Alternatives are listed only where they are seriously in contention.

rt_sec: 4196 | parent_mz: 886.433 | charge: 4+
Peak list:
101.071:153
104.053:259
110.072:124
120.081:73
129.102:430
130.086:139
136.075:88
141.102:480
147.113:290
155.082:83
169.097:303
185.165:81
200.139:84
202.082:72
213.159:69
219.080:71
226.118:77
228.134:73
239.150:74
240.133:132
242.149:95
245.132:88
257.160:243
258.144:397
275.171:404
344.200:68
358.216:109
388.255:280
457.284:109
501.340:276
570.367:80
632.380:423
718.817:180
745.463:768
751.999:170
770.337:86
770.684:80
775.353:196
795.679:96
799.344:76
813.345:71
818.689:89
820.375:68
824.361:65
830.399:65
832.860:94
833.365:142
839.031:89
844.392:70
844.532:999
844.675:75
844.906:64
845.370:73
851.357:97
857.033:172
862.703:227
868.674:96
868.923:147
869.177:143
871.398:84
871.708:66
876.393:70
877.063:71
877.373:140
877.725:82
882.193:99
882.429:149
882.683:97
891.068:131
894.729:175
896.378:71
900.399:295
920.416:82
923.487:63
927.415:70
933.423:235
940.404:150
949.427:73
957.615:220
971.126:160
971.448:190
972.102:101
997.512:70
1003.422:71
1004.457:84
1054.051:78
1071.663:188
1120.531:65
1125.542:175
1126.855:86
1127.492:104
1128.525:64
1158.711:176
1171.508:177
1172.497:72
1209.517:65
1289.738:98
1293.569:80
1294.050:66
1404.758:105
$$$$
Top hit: APGPSTC[Carbamidomethyl]QKEN[Deamidated]QHLDSQKMDMSNIVLMLIQK
Probability: 80%
Also possible: APGPSTC[Carbamidomethyl]Q[Deamidated]KENQHLDSQKMDMSNIVLMLIQK (confidence 10%); APGPSTC[Carbamidomethyl]QKENQ[Deamidated]HLDSQKMDMSNIVLMLIQK (confidence 5%)
The fragments leave the site open.
Protein: A-kinase anchor protein 4 (AKAP4, Q5JQC9) | Protein positions: 606-636 | Organism: Homo sapiens
Matched peaks for the first candidate: 147.113 y1, 275.171 y2, 388.255 y3, 501.340 y4, 632.380 y5, 745.463 y6, 844.532 y7, 957.615 y8, 1071.663 y9, 1289.738 y11, 1404.758 y12, 997.512 y17(2+), 1054.051 y18(2+), 1125.542 y29(3+), 868.674 y30(4+), 169.097 b2, 226.118 b3, 799.344 b8, 1171.508 b11, 718.817 b13(2+), 775.353 b14(2+), 832.860 b15(2+), 876.393 b16(2+), 940.404 b17(2+), 1004.457 b18(2+), 1127.492 b20(2+), 751.999 b20(3+), 795.679 b21(3+), 1293.569 b23(2+), 862.703 b23(3+), 900.399 b24(3+), 933.423 b25(3+), 971.126 b26(3+), 129.102 y1-H2O, 130.086 y1-NH3, 257.160 y2-H2O, 258.144 y2-NH3, 824.361 b15-NH3(2+), 141.102 a2, 155.082 internal PG, 185.165 internal IV-CO, 200.139 internal NI-CO, 202.082 internal SN, 213.159 internal IV, 219.080 internal MS, 228.134 internal NI, 242.149 internal IQ, 245.132 internal LM, 344.200 internal VLM, 358.216 internal LML, 457.284 internal IVLM, 101.071 immonium Q, 104.053 immonium M, 110.072 immonium H, 833.365 b15(2+) iso1, 868.923 y30(4+) iso1, 869.177 y30(4+) iso2

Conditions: Sample from Homo sapiens. Digestion: trypsin. How were the ions fragmented? By HCD.